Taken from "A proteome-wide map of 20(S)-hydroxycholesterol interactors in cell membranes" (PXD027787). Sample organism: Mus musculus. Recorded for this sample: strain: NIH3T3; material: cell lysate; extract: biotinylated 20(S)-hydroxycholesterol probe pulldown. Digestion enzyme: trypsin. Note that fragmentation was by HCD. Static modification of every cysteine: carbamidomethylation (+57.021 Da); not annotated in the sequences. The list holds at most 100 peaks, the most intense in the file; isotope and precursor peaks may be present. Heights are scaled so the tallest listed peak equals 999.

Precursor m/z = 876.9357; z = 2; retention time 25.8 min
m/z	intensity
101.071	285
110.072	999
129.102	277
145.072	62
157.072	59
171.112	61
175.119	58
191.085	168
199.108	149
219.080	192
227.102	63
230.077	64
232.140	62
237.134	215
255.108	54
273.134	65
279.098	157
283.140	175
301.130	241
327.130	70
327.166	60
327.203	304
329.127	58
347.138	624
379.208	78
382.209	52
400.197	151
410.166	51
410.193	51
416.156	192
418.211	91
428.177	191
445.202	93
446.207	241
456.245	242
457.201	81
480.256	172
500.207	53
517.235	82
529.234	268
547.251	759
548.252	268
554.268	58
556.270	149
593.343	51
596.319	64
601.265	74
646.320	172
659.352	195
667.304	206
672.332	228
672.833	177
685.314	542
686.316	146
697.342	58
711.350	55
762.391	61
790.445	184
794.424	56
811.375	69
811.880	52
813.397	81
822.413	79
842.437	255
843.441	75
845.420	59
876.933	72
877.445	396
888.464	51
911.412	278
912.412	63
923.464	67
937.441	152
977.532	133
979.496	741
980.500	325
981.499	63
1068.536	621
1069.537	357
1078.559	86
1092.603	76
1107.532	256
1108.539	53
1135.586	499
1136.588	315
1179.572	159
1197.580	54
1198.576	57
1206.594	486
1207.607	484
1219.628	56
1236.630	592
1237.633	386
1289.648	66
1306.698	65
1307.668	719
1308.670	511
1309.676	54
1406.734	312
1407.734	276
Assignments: 979.496 y9, 1307.668 y13, 347.138 b3, 1236.630 y12, 1308.670 y13 iso1, 1135.586 y11, 1237.633 y12 iso1, 980.500 y9 iso1, 1136.588 y11 iso1, 1406.734 y14, 101.071 imm. Q, 1407.734 y14 iso1, 446.207 b4, 219.080 b2, 283.140 b3-CH4SO, 480.256 y4, 191.085 a2, 418.211 a4, 1078.559 y10, 813.397 b9-H2O, 379.208 y3, 601.265 b6-NH3, 876.933 p²⁺, 1289.648 y13-H2O, 981.499 y9 iso2, 232.140 y2, 175.119 y1, 329.127 b3-H2O, 794.424 y16-H2O²⁺, 1309.676 y13 iso2, 382.209 b4-CH4SO, 593.343 y5
First choice: M[Oxidation]AQVATGVGSNQITFGR
Confidence in the match: 0.99
Modified residues: oxidation on M1 | Elemental formula: C73H121N23O25S | Calculated mass: 1751.8625 Da | Precursor error: -3.2 ppm | Explained intensity: 38% | Backbone bonds with an ion: 12 of 16